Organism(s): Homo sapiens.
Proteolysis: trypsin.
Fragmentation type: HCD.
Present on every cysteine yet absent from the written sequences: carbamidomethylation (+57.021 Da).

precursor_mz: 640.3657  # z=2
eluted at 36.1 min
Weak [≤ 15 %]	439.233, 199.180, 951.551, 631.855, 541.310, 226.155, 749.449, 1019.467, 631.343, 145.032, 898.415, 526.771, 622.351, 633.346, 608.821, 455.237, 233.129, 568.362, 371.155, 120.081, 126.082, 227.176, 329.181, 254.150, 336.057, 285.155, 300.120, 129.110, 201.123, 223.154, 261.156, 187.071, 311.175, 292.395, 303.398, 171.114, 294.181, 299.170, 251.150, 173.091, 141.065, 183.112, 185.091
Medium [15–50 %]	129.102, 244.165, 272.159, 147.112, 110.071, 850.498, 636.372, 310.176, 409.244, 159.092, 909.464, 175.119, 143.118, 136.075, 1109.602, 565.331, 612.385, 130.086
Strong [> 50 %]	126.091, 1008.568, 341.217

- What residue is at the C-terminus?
  It is lysine (K).

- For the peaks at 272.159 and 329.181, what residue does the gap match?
  It works out to 57.022, which fits glycine (G) (residue mass 57.021).

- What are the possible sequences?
  1. [Acetyl]-KTGTTIAGVVYK | almost certain, 98%

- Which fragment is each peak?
  1008.568 -> y10 | 341.217 -> int(IAGV) | 129.102 -> y1-H2O | 244.165 -> a2 | 272.159 -> b2 | 147.112 -> y1 | 850.498 -> y8 | 636.372 -> y6 | 310.176 -> y2 | 409.244 -> y3 | 143.118 -> a1 | 136.075 -> immonium Y | 1109.602 -> y11 | 565.331 -> y5 | 130.086 -> y1-NH3 | 951.551 -> y9 | 631.855 -> parent-NH3^2+ | 749.449 -> y7 | 329.181 -> b3 | 254.150 -> b2-H2O | 311.175 -> b3-H2O | 171.114 -> b1

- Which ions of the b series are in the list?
  b1, b2 and b3.